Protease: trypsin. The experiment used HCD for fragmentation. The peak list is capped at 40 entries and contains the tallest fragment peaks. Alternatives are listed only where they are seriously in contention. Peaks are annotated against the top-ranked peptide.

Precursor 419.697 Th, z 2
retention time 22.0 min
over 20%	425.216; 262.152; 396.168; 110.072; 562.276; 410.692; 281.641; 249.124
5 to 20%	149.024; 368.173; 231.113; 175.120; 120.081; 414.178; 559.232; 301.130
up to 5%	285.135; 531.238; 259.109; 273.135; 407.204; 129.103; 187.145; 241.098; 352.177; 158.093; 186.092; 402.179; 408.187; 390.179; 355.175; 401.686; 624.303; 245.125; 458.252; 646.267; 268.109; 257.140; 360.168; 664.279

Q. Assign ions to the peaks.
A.
y1 +R: 175.120
y2 +S: 262.152
y3 +Y: 425.216
y4 +H: 562.276
y4++: 281.641
y5++ +F: 355.175
b3 +EFH: 414.178
b5 +YS: 664.279
y1-NH3: 158.093
y2-NH3: 245.125
y3-H2O: 407.204
y3-NH3: 408.187
b2-H2O: 259.109
b3-H2O: 396.168
b4-H2O: 559.232
b5-H2O: 646.267
a2: 249.124
precursor-H2O++: 410.692
internal-FH-CO: 257.140
internal-HY-CO: 273.135
internal-FH: 285.135
internal-HY: 301.130
immonium H: 110.072
immonium F: 120.081

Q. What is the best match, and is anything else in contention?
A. EFHYSR (prob. 99%)

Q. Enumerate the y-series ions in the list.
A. y1, y2, y3, y4 and y5.

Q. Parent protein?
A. Homeobox protein CDX-2 (CDX2, Q99626), residues 204 to 209; number of other genes with the same peptide: 1.

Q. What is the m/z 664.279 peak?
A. That peak, m/z 664.279, is b5: the first 5 residues (EFHYS), charge 1+.